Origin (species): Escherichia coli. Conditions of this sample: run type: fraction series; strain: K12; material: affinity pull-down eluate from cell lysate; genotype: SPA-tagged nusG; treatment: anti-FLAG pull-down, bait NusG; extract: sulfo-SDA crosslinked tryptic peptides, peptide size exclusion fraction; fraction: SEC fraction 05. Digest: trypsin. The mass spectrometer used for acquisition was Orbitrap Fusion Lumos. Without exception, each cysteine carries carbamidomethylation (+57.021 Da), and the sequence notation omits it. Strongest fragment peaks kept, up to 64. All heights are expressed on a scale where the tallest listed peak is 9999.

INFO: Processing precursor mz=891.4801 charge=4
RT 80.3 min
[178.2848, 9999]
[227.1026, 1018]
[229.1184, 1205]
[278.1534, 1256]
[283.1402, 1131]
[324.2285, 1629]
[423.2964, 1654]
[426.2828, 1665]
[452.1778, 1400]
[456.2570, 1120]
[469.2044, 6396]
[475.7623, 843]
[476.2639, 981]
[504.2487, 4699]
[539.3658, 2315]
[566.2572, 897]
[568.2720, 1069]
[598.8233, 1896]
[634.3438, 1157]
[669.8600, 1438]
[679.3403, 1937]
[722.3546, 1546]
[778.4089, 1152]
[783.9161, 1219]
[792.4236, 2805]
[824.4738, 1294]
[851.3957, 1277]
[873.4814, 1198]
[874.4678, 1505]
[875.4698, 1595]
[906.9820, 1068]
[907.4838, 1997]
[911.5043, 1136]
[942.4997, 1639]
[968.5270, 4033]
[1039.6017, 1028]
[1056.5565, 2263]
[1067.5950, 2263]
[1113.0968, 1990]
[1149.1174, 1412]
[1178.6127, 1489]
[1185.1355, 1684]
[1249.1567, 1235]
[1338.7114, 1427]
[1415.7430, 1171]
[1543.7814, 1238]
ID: RVAVIGGGNSGVEAAIDLAGIVEHVTLLEFAPEMK
Estimated confidence: near certain, 99%
Chemical formula: C158H260N42O49S | Precursor error: +1.3 ppm | Bond coverage: 19 of 34 | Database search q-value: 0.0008 | Precursor neutral mass: 3561.891 Da
Fragment matches:
227.1026 → int. PE
229.1184 → int. VE
278.1534 → y2+
426.2828 → b4+
456.2570 → b10++
475.7623 → b11-H2O++
476.2639 → b11-H2O++ isotope
504.2487 → y4+
539.3658 → b5+
598.8233 → b13++
634.3438 → b14++
669.8600 → b15++
722.3546 → y6+
783.9161 → b17++
824.4738 → b9+
851.3957 → y7+
906.9820 → y16++
907.4838 → y16++ isotope
911.5043 → b10+
942.4997 → y17++
968.5270 → b11+
1039.6017 → a12+
1056.5565 → y19++
1067.5950 → b12+
1113.0968 → y20++
1178.6127 → y10+
1338.7114 → b15+
1543.7814 → y13+